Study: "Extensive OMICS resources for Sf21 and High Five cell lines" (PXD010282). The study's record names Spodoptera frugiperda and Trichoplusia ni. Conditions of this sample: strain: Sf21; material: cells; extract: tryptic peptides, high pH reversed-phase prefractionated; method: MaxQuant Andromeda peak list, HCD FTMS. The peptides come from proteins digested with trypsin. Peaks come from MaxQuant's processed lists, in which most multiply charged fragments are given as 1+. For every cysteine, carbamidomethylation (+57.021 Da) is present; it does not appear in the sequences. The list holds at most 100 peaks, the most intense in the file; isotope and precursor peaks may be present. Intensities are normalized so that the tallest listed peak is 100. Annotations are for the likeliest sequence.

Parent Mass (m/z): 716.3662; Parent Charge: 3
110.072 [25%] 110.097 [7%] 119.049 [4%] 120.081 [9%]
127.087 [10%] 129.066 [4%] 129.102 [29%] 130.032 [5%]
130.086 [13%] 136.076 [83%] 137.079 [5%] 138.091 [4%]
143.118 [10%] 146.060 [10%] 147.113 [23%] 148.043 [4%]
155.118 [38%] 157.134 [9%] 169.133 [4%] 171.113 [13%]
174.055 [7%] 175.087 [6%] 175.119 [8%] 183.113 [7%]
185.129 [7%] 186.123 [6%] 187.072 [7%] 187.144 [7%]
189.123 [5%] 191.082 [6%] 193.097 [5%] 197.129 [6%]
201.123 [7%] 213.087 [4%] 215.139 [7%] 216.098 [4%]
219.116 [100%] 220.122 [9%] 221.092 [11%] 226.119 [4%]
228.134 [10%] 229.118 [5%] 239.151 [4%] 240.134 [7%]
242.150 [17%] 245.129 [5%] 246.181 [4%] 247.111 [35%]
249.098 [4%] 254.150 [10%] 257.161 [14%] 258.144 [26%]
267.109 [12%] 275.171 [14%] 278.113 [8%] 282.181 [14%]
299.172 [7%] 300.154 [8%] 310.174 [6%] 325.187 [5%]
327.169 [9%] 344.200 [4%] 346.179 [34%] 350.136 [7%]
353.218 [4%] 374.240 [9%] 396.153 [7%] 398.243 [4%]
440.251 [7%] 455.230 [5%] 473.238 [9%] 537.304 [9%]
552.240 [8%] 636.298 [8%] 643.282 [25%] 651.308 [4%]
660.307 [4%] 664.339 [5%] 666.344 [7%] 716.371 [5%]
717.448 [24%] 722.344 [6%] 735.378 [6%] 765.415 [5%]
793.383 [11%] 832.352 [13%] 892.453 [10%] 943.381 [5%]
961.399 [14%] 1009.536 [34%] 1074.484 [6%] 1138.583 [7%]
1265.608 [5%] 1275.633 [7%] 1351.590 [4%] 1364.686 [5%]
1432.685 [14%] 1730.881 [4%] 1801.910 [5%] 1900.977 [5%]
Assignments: 219.12 a2 | 136.08 Imm-Y | 247.11 b2 | 346.18 b3 | 1009.54 y8 | 129.10 y1-H2O | 258.14 y2-NH3 | 110.07 Imm-H | 147.11 y1 | 242.15 internal VAA | 257.16 y2-H2O | 282.18 b3-CH4SO | 275.17 y2 | 130.09 y1-NH3 | 171.11 internal VA | 267.11 internal EH | 143.12 internal VA-CO | 228.13 internal VQ | 892.45 y16-H2O(2+) | 537.30 y4 | 120.08 Imm-F | 374.24 y3 | 220.12 a2 13C | 473.24 internal EPFV | 636.30 internal PFVEY | 201.12 internal VE-CO | 1275.63 y10 | 183.11 b2-CH4SO | 666.34 y5 | 299.17 internal AAVG | 396.15 internal EHE | 1138.58 y9 | 137.08 Imm-Y 13C | 1801.91 y16 | 716.37 prec(3+) | 245.13 internal PF | 1900.98 y17 | 229.12 internal VE | 765.42 y6 | 249.10 internal EH-H2O | 353.22 b4-CH4SO | 138.09 y2(2+) | 1730.88 y15
Potential peptides:
  M[+15.9949]VVAAVGVEHEPFVEYVQK 0.99
Modifications: oxidation on M1; Theoretical neutral mass: 2146.0769 Da; Bond coverage: 12 of 18; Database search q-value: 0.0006; Neutral mass: 2146.077 Da; Order not shown by the fragments: M1-V2, A5-E9, P12-F13